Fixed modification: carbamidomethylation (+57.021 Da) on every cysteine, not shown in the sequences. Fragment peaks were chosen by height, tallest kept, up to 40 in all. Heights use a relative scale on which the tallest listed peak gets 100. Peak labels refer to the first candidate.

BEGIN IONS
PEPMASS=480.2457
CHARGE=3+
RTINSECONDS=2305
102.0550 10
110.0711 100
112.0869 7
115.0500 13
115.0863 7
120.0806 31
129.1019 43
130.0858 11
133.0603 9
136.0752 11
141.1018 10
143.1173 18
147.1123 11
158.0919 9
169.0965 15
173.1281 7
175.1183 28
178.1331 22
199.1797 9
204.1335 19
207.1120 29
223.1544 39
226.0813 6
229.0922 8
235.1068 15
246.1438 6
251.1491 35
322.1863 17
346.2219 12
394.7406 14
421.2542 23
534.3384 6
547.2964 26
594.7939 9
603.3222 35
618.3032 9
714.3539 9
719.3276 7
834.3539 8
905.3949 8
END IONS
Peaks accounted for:
147.1123: y1 +K
204.1335: y2 +G
719.3276: y6
834.3539: y7 +D
905.3949: y8 +A
594.7939: y11²⁺ +IGI
251.1491: b2 +HL
421.2542: b4 +IG
534.3384: b5 +I
618.3032: b11²⁺
129.1019: y1-H2O
130.0858: y1-NH3
346.2219: b3-H2O
223.1544: a2
102.0550: immonium E
110.0711: immonium H
112.0869: immonium R-NH3
Top hit: HLIGIADEDRDGK
Estimated confidence: 99%
Lower-ranked matches: nothing close
PTMs: none | Chemical formula: C60H99N19O22 | Calculated monoisotopic mass: 1437.7212 Da | Precursor error: -4.1 ppm | Cleavages seen: 7 of 12 | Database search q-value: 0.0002 | Protein match: Reticulocalbin-3 (Bma-calu-1, A0A4E9ETW3) | Location: 262-274 | Observed mass: 1437.715 Da | Residues whose order the peaks leave open: H1-L2, I3-G4, E8-D11

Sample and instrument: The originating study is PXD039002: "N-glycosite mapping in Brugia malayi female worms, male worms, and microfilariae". Sample source (organism): Brugia malayi. The sample: material: microfilariae; time: microfilariae; treatment: PNGase F deglycosylation in 18O water; extract: total tryptic peptides (no enrichment). Cleavage enzyme: trypsin. Instrument: Q Exactive (fragmentation by HCD).